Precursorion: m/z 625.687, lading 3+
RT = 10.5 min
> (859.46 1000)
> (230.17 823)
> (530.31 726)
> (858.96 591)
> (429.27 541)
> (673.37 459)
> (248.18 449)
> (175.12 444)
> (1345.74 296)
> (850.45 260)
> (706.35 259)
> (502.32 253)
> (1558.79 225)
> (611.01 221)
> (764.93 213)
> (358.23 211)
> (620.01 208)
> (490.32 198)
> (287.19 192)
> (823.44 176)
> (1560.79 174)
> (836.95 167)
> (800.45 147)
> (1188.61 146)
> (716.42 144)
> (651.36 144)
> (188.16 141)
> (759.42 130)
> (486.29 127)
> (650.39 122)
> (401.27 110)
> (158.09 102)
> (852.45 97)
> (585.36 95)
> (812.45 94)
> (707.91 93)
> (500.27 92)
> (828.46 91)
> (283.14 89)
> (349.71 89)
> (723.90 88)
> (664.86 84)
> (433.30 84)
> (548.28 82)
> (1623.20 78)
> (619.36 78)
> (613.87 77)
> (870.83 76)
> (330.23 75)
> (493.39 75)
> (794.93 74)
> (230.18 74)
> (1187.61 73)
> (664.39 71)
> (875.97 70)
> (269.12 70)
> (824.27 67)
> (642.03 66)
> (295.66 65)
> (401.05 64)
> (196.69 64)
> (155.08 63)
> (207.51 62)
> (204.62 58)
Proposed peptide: [+229.1629]-GAATPGQK[+229.1629]GTSNATR
Certainty: 99%
Also possible: nothing close
Chemical formula: C72[13C]8H137N23[15N]2O26; Explained intensity: 51%; Bonds covered: 12 of 14; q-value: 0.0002; Precursor neutral mass: 1874.039 Da; Residues the ladder does not order: P5-Q7
What each peak is: 175.12 -> y1+, 548.28 -> y5+, 706.35 -> y7+, 1345.74 -> y11+, 673.37 -> y11++, 723.90 -> y12++, 759.42 -> y13++, 794.93 -> y14++, 287.19 -> b1+, 358.23 -> b2+, 429.27 -> b3+, 530.31 -> b4+, 812.45 -> b7+, 585.36 -> b8++, 613.87 -> b9++, 664.39 -> b10++, 707.91 -> b11++, 764.93 -> b12++, 800.45 -> b13++, 158.09 -> y1-NH3+, 664.86 -> y11-NH3++, 330.23 -> a2+, 401.27 -> a3+, 502.32 -> a4+, 620.01 -> prec-NH3+++, 155.08 -> internal PG, 283.14 -> internal PGQ, 230.17 -> whole tag

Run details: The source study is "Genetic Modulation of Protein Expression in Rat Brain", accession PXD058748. Sample: Rattus norvegicus. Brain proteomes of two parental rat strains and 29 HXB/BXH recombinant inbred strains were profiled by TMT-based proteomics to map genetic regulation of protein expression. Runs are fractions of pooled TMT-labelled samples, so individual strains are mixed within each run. Recorded for this sample: material: whole brain. Enzymatic digestion was performed using trypsin. The peptide ions were fragmented by HCD; the mass spectrometer was Orbitrap Fusion.